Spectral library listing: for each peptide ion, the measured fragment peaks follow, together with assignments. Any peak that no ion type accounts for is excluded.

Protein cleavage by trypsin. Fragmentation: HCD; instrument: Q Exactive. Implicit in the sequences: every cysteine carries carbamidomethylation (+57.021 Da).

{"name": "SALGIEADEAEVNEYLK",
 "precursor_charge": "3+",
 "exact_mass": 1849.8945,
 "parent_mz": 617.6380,
 "peakList": [[965.492,45.1,"y8"],[894.455,70.3,"y7"],[876.444,17.6,"y7-H2O"],[765.412,100.0,"y6"],[666.344,94.9,"y5"],[571.308,13.3,"b6"],[552.302,25.4,"y4"],[442.265,21.4,"b5"],[423.259,47.2,"y3"],[414.270,21.1,"a5"],[407.155,40.9,"NEY internal"],[343.160,23.1,"EVN internal"],[329.181,51.9,"b4"],[316.113,34.4,"EAD internal"],[311.171,27.0,"b4-H2O"],[300.155,19.0,"GIE internal"],[298.103,26.3,"EAD-H2O internal"],[272.160,20.4,"b3"],[260.196,38.5,"y2"],[245.076,38.1,"DE internal"],[244.092,39.4,"NE internal"],[243.133,14.3,"IE internal"],[214.118,13.4,"VN internal"],[201.086,28.1,"EA internal"],[187.071,16.3,"AD internal"],[183.076,15.6,"EA-H2O internal"],[173.092,18.6,"EA-CO internal"],[171.112,29.2,"LG internal"],[159.076,44.4,"b2"],[147.112,41.6,"y1"],[143.118,35.8,"LG-CO internal"],[136.075,34.8,"imm. Y"],[131.081,50.4,"a2"],[130.086,23.7,"y1-NH3"],[129.102,27.1,"y1-H2O"]]}
Match probability: 99%

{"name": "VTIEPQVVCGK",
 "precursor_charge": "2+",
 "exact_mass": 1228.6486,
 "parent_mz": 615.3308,
 "peakList": [[1029.537,11.7,"y9"],[916.454,19.0,"y8"],[898.442,13.5,"y8-H2O"],[787.411,100.0,"y7"],[690.358,6.9,"y6"],[673.333,4.1,"y6-NH3"],[584.283,5.7,"PQVVC internal"],[562.300,18.3,"y5"],[463.232,28.1,"y4"],[443.249,6.3,"b4"],[424.255,13.2,"PQVV internal"],[394.209,41.5,"y7++"],[385.696,5.0,"y7-NH3++"],[364.164,39.4,"y3"],[344.180,8.8,"TIE internal"],[325.186,25.0,"PQV internal"],[296.196,42.0,"b3-H2O"],[243.133,20.9,"IE internal"],[226.118,25.1,"PQ internal"],[215.139,31.1,"TI internal"],[204.134,11.9,"y2"],[201.123,49.8,"b2"],[197.128,4.3,"TI-H2O internal"],[187.144,26.3,"TI-CO internal"],[186.123,6.3,"y2-H2O"],[183.112,23.8,"b2-H2O"],[173.128,35.9,"a2"],[147.113,4.8,"y1"],[130.086,3.9,"y1-NH3"],[129.102,10.5,"y1-H2O"],[101.071,5.4,"imm. Q"],[86.097,94.0,"imm. L/I"]]}
Match probability: 99%

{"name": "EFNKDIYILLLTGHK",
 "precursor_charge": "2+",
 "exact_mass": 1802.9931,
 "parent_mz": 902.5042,
 "peakList": [[1285.751,17.5,"y11"],[1170.711,13.0,"y10"],[1057.638,26.4,"y9"],[894.576,20.2,"y8"],[893.999,21.2,"precursor-NH3++"],[781.491,25.3,"y7"],[668.410,16.7,"y6"],[634.279,15.5,"b5"],[616.272,21.5,"b5-H2O"],[555.323,17.4,"y5"],[442.241,25.6,"y4"],[341.194,18.9,"y3"],[284.172,13.9,"y2"],[277.118,14.4,"b2"],[272.160,14.8,"LTG internal"],[262.118,17.9,"FN internal"],[249.123,26.3,"a2"],[243.145,15.0,"NK internal"],[215.139,23.4,"LT internal"],[197.128,12.6,"LT-H2O internal"],[195.088,15.4,"GH internal"],[147.113,31.4,"y1"],[136.075,62.5,"imm. Y"],[130.086,17.7,"y1-NH3"],[129.102,100.0,"y1-H2O"]]}
Match probability: 99%

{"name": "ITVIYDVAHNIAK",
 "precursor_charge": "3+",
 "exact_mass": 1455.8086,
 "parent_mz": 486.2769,
 "peakList": [[1143.613,19.0,"y10"],[1030.530,58.8,"y9"],[867.467,41.1,"y8"],[752.439,24.4,"y7"],[653.371,36.8,"y6"],[582.335,25.9,"y5"],[572.310,19.3,"y10++"],[515.769,34.0,"y9++"],[445.276,21.9,"y4"],[436.229,15.2,"AHNI internal"],[434.237,10.7,"y8++"],[392.180,17.9,"IYD internal"],[376.723,10.0,"y7++"],[314.207,13.8,"b3"],[296.196,18.6,"b3-H2O"],[279.097,16.2,"YD internal"],[252.108,12.0,"HN internal"],[218.149,22.0,"y2"],[215.139,48.9,"b2"],[213.159,32.5,"VI internal"],[201.123,73.8,"y2-NH3"],[200.139,10.2,"y2-H2O"],[197.128,34.1,"b2-H2O"],[187.144,85.1,"a2"],[185.165,100.0,"VI-CO internal"],[147.112,29.0,"y1"],[136.075,73.2,"imm. Y"],[130.086,20.0,"y1-NH3"],[129.102,28.3,"y1-H2O"],[110.071,17.9,"imm. H"]]}
Match probability: 99%

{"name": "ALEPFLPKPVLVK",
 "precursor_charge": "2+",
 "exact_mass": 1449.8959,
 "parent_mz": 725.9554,
 "peakList": [[1138.740,31.0,"y10 isotope"],[1137.738,27.7,"y10"],[780.532,66.1,"y7"],[634.429,19.3,"PKPVLV internal"],[569.874,39.2,"y10++ isotope"],[569.372,32.2,"y10++"],[555.385,31.5,"y5"],[535.359,16.1,"PKPVL internal"],[358.212,22.5,"PFL internal"],[310.212,15.6,"PVL internal"],[246.181,15.1,"y2"],[185.128,89.8,"b2"],[157.133,100.0,"a2"],[147.112,46.3,"y1"],[130.086,26.2,"y1-NH3"],[129.102,40.1,"y1-H2O"],[120.081,26.9,"imm. F"],[102.055,38.4,"imm. E"]]}
Match probability: 99%